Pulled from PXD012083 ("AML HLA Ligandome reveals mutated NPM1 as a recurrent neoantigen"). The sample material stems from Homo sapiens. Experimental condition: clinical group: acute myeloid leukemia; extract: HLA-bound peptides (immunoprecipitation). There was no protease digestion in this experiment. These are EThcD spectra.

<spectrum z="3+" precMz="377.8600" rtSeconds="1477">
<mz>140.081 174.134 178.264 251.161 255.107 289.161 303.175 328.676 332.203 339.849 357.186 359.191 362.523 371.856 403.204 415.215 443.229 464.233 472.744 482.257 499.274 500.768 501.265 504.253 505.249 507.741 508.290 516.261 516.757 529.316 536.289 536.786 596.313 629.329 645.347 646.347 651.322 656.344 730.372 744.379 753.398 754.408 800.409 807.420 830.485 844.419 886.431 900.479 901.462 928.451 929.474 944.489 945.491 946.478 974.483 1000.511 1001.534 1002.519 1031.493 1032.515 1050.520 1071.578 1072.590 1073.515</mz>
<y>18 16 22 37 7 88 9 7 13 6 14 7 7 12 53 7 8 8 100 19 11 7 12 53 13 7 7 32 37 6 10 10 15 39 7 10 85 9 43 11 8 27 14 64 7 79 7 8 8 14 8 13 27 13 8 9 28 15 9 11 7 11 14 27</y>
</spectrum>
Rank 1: DRNTFRHSV - 0.99
Mods: none
Formula: C47H74N18O15
Theoretical neutral mass: 1130.5581 Da
Error: +0.1 ppm
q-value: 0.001
Protein match: Cellular tumor antigen p53 (TP53, P04637)
Position in protein: 208-216
Protein's organism: Homo sapiens
Observed mass: 1130.558 Da
Peak labels: 255.107 -> b2-NH3+, 289.161 -> c2+, 371.856 -> precursor-H2O+++, 403.204 -> c3+, 464.233 -> b7++, 472.744 -> c7++, 482.257 -> z4+, 500.768 -> z8++, 504.253 -> c4+, 507.741 -> b8++, 516.261 -> c8++, 629.329 -> z5+, 645.347 -> y5+, 651.322 -> c5+, 730.372 -> z6+, 807.420 -> c6+, 844.419 -> z7+, 944.489 -> c7+, 1000.511 -> z8+, 1001.534 -> z8+H+